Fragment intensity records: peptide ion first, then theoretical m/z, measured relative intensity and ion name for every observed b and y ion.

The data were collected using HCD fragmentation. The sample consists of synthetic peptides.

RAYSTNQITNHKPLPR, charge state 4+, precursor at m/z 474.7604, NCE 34
175.119 9 y1
204.139 2 y5 3+
228.146 9 b2
241.658 3 y4 2+
272.172 15 y2
305.705 2 y5 2+
347.169 3 b6 2+
374.235 10 y6 2+
385.256 3 y3
391.209 26 b3
411.199 2 b7 2+
431.256 7 y7 2+
478.241 28 b4
481.780 36 y8 2+
482.309 100 y4
538.322 26 y9 2+
575.286 2 b10 2+
579.289 21 b5
602.352 5 y10 2+
610.404 20 y5
659.373 7 y11 2+
693.331 15 b6
747.462 7 y6
821.390 9 b7
861.505 3 y7
962.553 7 y8
1075.637 1 y9

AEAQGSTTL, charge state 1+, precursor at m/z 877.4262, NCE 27
201.087 100 b2
233.150 27 y2
272.124 67 b3
334.197 12 y3
400.183 83 b4
421.229 3 y4
457.204 95 b5
478.251 24 y5
544.236 67 b6
606.309 81 y6
645.284 42 b7
677.346 66 y7
746.332 38 b8
806.389 5 y8

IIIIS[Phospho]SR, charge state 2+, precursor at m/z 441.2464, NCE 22
175.119 2 y1
227.175 60 b2
262.151 4 y2
328.162 10 y5 2+
340.259 7 b3
384.704 5 y6 2+
429.149 7 y3
542.233 11 y4
620.342 22 b5
655.317 100 y5
768.402 14 y6

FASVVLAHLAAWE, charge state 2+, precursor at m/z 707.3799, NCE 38
148.060 36 y1
219.113 100 b2
306.145 54 b3
334.140 41 y2
405.213 10 b4
413.235 2 b8 2+
504.282 6 b5
617.366 3 b6
688.403 9 b7
726.357 18 y6
825.462 36 b8
938.546 30 b9
1009.583 41 b10
1080.620 20 b11
1195.647 5 y11

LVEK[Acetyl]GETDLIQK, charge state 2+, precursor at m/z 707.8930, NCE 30
147.113 17 y1
213.160 43 b2
275.171 24 y2
342.202 11 b3
388.255 14 y3
501.340 14 y4
512.308 9 b4
537.295 18 y9 2+
601.817 14 y10 2+
616.366 10 y5
651.351 6 y11 2+
698.372 4 b6
717.414 27 y6
799.420 4 b7
846.457 14 y7
903.478 100 y8
914.447 7 b8
1027.531 5 b9
1073.584 38 y9
1202.626 53 y10
1301.695 3 y11

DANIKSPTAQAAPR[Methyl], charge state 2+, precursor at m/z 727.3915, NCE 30
187.071 3 b2
286.187 2 y2
301.114 70 b3
413.233 2 y8 2+
414.198 22 b4
428.262 2 y4
520.796 21 y10 2+
577.338 7 y11 2+
629.325 26 b6
634.359 3 y12 2+
669.878 7 y13 2+
825.458 87 y8
912.490 100 y9
1040.585 55 y10
1153.669 3 y11

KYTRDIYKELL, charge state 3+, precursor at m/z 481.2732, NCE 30
132.102 44 y1
245.186 24 y2
292.166 5 b2
332.674 6 b5 2+
374.229 2 y3
389.216 9 b6 2+
470.748 13 b7 2+
502.324 4 y4
534.795 18 b8 2+
575.827 32 y9 2+
599.317 40 b9 2+
655.859 28 b10 2+
657.359 100 y10 2+
664.341 4 b5
665.387 16 y5
777.425 10 b6
940.489 22 b7

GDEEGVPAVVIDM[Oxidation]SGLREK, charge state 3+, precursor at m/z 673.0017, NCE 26
173.056 10 b2
302.098 7 b3
431.141 4 b4
488.162 2 b5
582.308 2 y10 2+
587.231 5 b6
631.842 2 y11 2+
715.887 100 y13 2+
765.421 7 y14 2+
793.932 50 y15 2+
836.429 3 y7
858.453 22 y16 2+
922.975 5 y17 2+
951.456 2 y8
1064.541 3 y9
1163.609 3 y10